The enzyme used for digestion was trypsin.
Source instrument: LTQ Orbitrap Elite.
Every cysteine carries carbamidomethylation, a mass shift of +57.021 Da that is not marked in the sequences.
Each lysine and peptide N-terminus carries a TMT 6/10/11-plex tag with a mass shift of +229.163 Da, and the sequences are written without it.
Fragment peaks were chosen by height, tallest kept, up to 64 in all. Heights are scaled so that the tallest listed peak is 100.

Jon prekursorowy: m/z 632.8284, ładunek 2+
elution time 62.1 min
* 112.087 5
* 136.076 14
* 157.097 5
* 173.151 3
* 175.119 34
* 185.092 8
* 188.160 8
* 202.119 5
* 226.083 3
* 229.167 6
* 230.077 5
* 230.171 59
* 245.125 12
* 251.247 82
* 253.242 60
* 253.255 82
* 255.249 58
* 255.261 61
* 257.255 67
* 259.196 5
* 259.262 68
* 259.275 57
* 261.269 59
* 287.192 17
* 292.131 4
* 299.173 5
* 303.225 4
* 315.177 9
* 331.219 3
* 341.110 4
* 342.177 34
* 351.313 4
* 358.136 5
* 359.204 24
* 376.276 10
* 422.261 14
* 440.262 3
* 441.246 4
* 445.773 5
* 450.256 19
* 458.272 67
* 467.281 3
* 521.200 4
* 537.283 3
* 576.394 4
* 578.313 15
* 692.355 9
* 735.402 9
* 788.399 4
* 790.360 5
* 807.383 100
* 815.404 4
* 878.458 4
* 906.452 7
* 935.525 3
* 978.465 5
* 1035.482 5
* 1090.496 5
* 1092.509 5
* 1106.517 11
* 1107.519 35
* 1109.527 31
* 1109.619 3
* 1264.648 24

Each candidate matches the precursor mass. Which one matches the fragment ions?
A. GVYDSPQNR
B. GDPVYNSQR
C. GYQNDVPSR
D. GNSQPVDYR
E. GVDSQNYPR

Candidate C: GYQNDVPSR. Totals of matched b and y ions: 3 for A, 3 for B, 11 for C, 3 for D and 3 for E.

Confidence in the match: 0.99
Ion assignments:
* 175.12 = y1
* 359.20 = y3
* 458.27 = y4
* 815.40 = y7
* 978.47 = y8
* 287.19 = b1
* 450.26 = b2
* 578.31 = b3
* 692.36 = b4
* 807.38 = b5
* 906.45 = b6
* 245.13 = y2-NH3
* 342.18 = y3-NH3
* 440.26 = y4-H2O
* 441.25 = y4-NH3
* 790.36 = b5-NH3
* 259.20 = a1
* 422.26 = a2
* 878.46 = a6
* 1264.65 = prec
* 358.14 = internal-QND
* 521.20 = internal-YQND
* 112.09 = imm. R-NH3
* 136.08 = imm. Y
* 230.17 = cleaved tag